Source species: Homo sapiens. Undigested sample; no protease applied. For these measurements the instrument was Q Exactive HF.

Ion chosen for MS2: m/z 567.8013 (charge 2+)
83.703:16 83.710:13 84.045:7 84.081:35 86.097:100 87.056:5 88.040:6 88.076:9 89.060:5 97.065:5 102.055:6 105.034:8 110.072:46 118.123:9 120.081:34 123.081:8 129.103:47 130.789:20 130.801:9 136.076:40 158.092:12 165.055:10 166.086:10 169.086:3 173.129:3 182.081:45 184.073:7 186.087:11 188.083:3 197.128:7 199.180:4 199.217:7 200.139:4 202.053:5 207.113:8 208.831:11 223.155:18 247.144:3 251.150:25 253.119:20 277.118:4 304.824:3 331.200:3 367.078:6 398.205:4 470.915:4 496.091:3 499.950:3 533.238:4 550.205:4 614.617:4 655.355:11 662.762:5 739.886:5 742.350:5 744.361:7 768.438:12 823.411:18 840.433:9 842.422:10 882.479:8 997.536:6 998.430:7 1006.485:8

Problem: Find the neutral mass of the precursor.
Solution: Evaluating 2 × (m/z − 1.00728) gives 1133.588 Da.

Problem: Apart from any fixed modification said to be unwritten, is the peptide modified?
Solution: Negative.

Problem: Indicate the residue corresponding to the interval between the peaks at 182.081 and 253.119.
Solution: Observed difference: 71.038. Matching residue: alanine (A). Residue mass: 71.037.

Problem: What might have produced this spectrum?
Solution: HLKFEINAY
Assignment confidence: 0.99

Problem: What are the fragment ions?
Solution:
ion	m/z
immonium E-H2O	84.05
immonium K-NH3	84.08
immonium L/I	86.10
immonium N	87.06
immonium E	102.06
immonium H	110.07
immonium F	120.08
immonium Y	136.08
internal NA-CO	158.09
y1	182.08
internal NA	186.09
a2	223.16
b2	251.15
y2	253.12
internal FE	277.12
b5	655.36
b6	768.44
b7	882.48
y8	997.54